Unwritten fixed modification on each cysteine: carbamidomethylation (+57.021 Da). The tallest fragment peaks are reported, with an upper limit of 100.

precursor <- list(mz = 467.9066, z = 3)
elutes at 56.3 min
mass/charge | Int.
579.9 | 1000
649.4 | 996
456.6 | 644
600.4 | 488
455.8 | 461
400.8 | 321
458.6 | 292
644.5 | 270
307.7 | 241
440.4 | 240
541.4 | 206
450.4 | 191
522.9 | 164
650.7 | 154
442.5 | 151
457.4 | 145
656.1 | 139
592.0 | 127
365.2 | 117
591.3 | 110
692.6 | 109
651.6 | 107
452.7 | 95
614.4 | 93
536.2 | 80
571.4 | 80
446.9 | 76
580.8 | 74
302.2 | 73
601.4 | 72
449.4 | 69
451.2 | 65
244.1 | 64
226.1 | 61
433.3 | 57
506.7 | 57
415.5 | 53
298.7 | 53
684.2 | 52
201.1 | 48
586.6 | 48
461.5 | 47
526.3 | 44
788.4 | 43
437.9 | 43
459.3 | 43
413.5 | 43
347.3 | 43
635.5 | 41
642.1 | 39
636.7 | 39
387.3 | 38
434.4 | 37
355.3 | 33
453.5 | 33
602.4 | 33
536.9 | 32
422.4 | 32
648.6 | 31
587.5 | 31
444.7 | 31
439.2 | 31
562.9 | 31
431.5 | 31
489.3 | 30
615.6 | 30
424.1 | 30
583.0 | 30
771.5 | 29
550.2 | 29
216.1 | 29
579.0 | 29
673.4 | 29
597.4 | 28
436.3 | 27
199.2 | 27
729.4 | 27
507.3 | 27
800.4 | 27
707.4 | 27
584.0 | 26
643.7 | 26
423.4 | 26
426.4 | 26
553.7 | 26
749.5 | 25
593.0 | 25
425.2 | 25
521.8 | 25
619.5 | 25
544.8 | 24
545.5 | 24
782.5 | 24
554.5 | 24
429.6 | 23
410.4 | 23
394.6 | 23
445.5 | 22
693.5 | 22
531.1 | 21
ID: NENMLADPEKLK
Probability: 99%
Chemical formula: C59H100N16O21S
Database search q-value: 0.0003
From protein: Leucine--tRNA ligase (leuS, A6QHU1)
Species: Staphylococcus aureus
Neutral mass: 1400.698 Da
Residues whose order the peaks leave open: P8-K12
Peaks accounted for: 614.4 y5 | 307.7 y5^2 | 729.4 y6 | 365.2 y6^2 | 800.4 y7 | 400.8 y7^2 | 457.4 y8^2 | 522.9 y9^2 | 579.9 y10^2 | 644.5 y11^2 | 244.1 b2 | 673.4 b6 | 615.6 y5 iso1

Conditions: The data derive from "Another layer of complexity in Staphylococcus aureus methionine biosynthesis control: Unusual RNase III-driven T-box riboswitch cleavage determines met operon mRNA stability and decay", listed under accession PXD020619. The specimen is from Staphylococcus aureus subsp. aureus str. Newman. The proteins were cleaved with trypsin. Fragmentation = CID. Fragments were measured at unit resolution, so match them within 0.5 m/z.